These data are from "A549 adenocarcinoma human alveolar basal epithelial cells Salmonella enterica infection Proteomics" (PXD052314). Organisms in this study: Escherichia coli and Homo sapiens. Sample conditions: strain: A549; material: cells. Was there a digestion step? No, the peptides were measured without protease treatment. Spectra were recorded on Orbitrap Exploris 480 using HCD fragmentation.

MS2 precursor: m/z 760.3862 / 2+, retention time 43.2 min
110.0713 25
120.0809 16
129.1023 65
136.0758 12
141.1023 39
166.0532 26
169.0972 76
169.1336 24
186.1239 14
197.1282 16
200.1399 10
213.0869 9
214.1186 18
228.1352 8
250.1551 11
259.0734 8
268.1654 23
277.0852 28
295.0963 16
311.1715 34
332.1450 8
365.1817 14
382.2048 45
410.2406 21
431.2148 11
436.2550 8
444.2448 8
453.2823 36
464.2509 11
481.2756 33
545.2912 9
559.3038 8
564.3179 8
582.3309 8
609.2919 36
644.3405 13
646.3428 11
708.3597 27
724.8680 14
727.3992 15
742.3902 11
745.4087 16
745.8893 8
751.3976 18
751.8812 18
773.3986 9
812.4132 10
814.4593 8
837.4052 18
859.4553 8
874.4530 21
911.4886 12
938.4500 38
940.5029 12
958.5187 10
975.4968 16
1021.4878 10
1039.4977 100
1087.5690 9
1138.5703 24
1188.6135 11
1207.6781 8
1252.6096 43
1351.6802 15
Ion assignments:
m/z 166.0532: y1
m/z 295.0963: y2
m/z 609.2919: y5
m/z 708.3597: y6
m/z 837.4052: y7
m/z 938.4500: y8
m/z 1039.4977: y9
m/z 1138.5703: y10
m/z 1252.6096: y11
m/z 1351.6802: y12
m/z 724.8680: y13^2
m/z 169.0972: b2
m/z 268.1654: b3
m/z 382.2048: b4
m/z 481.2756: b5
m/z 582.3309: b6
m/z 812.4132: b8
m/z 911.4886: b9
m/z 277.0852: y2-H2O
m/z 545.2912: y5-CH4SO
m/z 773.3986: y7-CH4SO
m/z 874.4530: y8-CH4SO
m/z 975.4968: y9-CH4SO
m/z 1021.4878: y9-H2O
m/z 1188.6135: y11-CH4SO
m/z 250.1551: b3-H2O
m/z 365.1817: b4-NH3
m/z 464.2509: b5-NH3
m/z 564.3179: b6-H2O
m/z 1207.6781: b12-H2O
m/z 141.1023: a2
m/z 453.2823: a5
m/z 751.8812: p-NH3^2
m/z 169.1336: internal PV-CO
m/z 186.1239: internal VN-CO
m/z 197.1282: internal PV
m/z 214.1186: internal VN
m/z 311.1715: internal PVN
m/z 332.1450: internal TTE
m/z 410.2406: internal PVNV
m/z 431.2148: internal VTTE
m/z 444.2448: internal EVKS
Best candidate: APVNVTTEVKSVEM[Oxidation]
Match confidence: very strong
Not ruled out: none in contention
Theoretical neutral mass: 1518.7600 Da; Share of listed intensity explained: 76%; Backbone bonds with an ion: 11 of 13; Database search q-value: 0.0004; Neutral mass: 1518.758 Da